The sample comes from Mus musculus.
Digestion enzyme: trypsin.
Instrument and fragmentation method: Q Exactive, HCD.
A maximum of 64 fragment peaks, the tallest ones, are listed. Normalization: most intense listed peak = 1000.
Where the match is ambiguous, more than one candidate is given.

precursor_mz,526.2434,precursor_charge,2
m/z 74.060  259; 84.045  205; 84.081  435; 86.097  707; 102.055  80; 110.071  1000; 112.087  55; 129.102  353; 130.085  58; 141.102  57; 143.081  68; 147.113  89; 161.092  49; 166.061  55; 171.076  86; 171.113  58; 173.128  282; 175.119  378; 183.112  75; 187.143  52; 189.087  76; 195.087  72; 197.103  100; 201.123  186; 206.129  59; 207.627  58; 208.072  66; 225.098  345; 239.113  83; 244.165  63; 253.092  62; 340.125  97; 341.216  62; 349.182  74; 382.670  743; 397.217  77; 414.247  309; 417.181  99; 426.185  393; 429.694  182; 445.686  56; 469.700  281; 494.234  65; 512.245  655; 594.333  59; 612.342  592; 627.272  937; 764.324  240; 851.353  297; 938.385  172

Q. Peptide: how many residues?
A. Residues: 9.

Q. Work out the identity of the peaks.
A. 175.119 (y1+ +R), 349.182 (y3+ +SS), 512.245 (y4+ +Y), 627.272 (y5+ +D), 764.324 (y6+ +H), 382.670 (y6++), 426.185 (y7++ +S), 938.385 (y8+ +S), 469.700 (y8++), 201.123 (b2+ +LS), 494.234 (y4-H2O+), 417.181 (y7-H2O++), 183.112 (b2-H2O+), 173.128 (a2+), 197.103 (int SH-CO), 225.098 (int SH), 253.092 (int HD), 340.125 (int SHD), 86.097 (Imm-L/I), 110.071 (Imm-H), 112.087 (Imm-R-NH3)

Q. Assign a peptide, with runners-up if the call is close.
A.
1. LSSHDYSSR 0.99

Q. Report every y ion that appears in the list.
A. y1, y3, y4, y5, y6, y7 and y8.

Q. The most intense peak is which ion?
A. That's Imm-H at m/z 110.071, in other words the immonium ion of histidine.

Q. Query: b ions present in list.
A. b2.

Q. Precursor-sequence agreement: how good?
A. m/z calculated: 526.2438. Resulting error: -0.8 ppm.